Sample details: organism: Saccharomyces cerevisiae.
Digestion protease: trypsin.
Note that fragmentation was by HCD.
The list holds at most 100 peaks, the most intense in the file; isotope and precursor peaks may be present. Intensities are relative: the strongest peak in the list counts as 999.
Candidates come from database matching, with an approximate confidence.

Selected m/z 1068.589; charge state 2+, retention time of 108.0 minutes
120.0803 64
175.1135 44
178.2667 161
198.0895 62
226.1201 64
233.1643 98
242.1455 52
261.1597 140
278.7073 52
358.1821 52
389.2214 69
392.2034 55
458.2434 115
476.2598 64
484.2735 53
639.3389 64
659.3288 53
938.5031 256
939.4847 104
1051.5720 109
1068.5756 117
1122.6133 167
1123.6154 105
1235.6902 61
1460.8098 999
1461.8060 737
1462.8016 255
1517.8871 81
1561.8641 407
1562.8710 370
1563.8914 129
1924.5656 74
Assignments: y5 = 639.3389, y8 +GLE = 938.5031, y9 +L = 1051.5720, y10 +A = 1122.6133, y11 +L = 1235.6902, y13 +PQ = 1460.8098, y14 +T = 1561.8641, b2 +FL = 261.1597, b3 +Q = 389.2214, b4 +S = 476.2598, b4-H2O = 458.2434, b6-NH3 = 659.3288, a2 = 233.1643, int PQ = 226.1201, immonium F = 120.0803, y10+i = 1123.6154, y13+i = 1461.8060, y13+2i = 1462.8016, y14+i = 1562.8710
Proposed peptide: FLQSVTPQLALGLETLYSR
Conf.: secure
Modified residues: none
Share of listed intensity explained: 80%
Cleavages seen: 10 of 18
Peptide ends: one end was not made by the enzyme